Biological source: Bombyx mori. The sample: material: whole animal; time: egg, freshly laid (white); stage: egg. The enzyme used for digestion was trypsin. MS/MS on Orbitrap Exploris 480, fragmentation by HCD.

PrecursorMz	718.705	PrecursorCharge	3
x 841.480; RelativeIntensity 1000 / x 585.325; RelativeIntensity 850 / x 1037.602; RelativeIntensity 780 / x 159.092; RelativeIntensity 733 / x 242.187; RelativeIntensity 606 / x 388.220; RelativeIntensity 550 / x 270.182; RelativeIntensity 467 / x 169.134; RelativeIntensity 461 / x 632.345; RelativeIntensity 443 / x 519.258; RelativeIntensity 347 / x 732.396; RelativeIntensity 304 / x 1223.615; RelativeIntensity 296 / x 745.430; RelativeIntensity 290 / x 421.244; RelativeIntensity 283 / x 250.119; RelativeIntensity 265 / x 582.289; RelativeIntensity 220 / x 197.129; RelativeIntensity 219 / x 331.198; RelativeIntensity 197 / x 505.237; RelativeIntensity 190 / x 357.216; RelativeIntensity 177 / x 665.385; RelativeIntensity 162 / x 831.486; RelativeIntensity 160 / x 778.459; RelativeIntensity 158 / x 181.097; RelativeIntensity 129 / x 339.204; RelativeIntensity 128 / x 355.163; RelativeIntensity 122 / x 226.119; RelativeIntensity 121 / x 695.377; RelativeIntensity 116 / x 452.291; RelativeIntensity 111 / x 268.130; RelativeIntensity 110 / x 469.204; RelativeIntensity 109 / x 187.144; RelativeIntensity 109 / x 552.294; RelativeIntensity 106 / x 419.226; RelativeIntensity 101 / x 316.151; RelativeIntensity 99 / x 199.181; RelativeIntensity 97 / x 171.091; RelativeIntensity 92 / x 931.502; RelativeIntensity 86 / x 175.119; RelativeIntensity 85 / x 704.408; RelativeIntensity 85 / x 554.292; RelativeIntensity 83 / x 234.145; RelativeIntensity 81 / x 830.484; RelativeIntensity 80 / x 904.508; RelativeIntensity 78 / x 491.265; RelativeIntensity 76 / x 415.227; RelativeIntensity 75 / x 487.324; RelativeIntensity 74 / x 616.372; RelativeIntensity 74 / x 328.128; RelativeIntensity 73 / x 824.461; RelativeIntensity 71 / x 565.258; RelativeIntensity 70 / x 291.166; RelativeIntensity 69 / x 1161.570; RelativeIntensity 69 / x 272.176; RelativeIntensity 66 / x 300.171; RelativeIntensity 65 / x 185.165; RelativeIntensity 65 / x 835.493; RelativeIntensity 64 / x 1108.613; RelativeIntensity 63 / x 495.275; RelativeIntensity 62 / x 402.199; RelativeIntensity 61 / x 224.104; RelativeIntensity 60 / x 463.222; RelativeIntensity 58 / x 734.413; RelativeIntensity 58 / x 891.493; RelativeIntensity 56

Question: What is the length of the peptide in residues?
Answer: 20 residues long.

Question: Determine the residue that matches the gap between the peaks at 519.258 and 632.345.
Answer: Measured gap 113.087 versus residue mass 113.084: a match to leucine or isoleucine (L/I).

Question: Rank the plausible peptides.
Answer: LLMHGLLGSADDWLLMGPSK
Chance of being right: 0.99
Could also be: none found

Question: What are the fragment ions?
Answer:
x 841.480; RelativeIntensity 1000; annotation none / x 585.325; RelativeIntensity 850; annotation none / x 1037.602; RelativeIntensity 780; annotation none / x 159.092; RelativeIntensity 733; annotation Imm-W / x 242.187; RelativeIntensity 606; annotation none / x 388.220; RelativeIntensity 550; annotation y4 / x 270.182; RelativeIntensity 467; annotation none / x 169.134; RelativeIntensity 461; annotation none / x 632.345; RelativeIntensity 443; annotation y6 / x 519.258; RelativeIntensity 347; annotation y5 / x 732.396; RelativeIntensity 304; annotation none / x 1223.615; RelativeIntensity 296; annotation b12 / x 745.430; RelativeIntensity 290; annotation y7 / x 421.244; RelativeIntensity 283; annotation none / x 250.119; RelativeIntensity 265; annotation none / x 582.289; RelativeIntensity 220; annotation none / x 197.129; RelativeIntensity 219; annotation none / x 331.198; RelativeIntensity 197; annotation y3 / x 505.237; RelativeIntensity 190; annotation none / x 357.216; RelativeIntensity 177; annotation none / x 665.385; RelativeIntensity 162; annotation b6 / x 831.486; RelativeIntensity 160; annotation none / x 778.459; RelativeIntensity 158; annotation b7 / x 181.097; RelativeIntensity 129; annotation none / x 339.204; RelativeIntensity 128; annotation none / x 355.163; RelativeIntensity 122; annotation none / x 226.119; RelativeIntensity 121; annotation none / x 695.377; RelativeIntensity 116; annotation none / x 452.291; RelativeIntensity 111; annotation none / x 268.130; RelativeIntensity 110; annotation none / x 469.204; RelativeIntensity 109; annotation none / x 187.144; RelativeIntensity 109; annotation none / x 552.294; RelativeIntensity 106; annotation b5 / x 419.226; RelativeIntensity 101; annotation none / x 316.151; RelativeIntensity 99; annotation none / x 199.181; RelativeIntensity 97; annotation a2 / x 171.091; RelativeIntensity 92; annotation none / x 931.502; RelativeIntensity 86; annotation y8 / x 175.119; RelativeIntensity 85; annotation none / x 704.408; RelativeIntensity 85; annotation none / x 554.292; RelativeIntensity 83; annotation none / x 234.145; RelativeIntensity 81; annotation y2 / x 830.484; RelativeIntensity 80; annotation none / x 904.508; RelativeIntensity 78; annotation b9-H2O / x 491.265; RelativeIntensity 76; annotation none / x 415.227; RelativeIntensity 75; annotation none / x 487.324; RelativeIntensity 74; annotation none / x 616.372; RelativeIntensity 74; annotation none / x 328.128; RelativeIntensity 73; annotation none / x 824.461; RelativeIntensity 71; annotation none / x 565.258; RelativeIntensity 70; annotation none / x 291.166; RelativeIntensity 69; annotation none / x 1161.570; RelativeIntensity 69; annotation y10 / x 272.176; RelativeIntensity 66; annotation none / x 300.171; RelativeIntensity 65; annotation none / x 185.165; RelativeIntensity 65; annotation none / x 835.493; RelativeIntensity 64; annotation b8 / x 1108.613; RelativeIntensity 63; annotation none / x 495.275; RelativeIntensity 62; annotation b4 / x 402.199; RelativeIntensity 61; annotation none / x 224.104; RelativeIntensity 60; annotation none / x 463.222; RelativeIntensity 58; annotation none / x 734.413; RelativeIntensity 58; annotation none / x 891.493; RelativeIntensity 56; annotation none

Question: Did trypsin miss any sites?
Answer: Missed cleavages: none.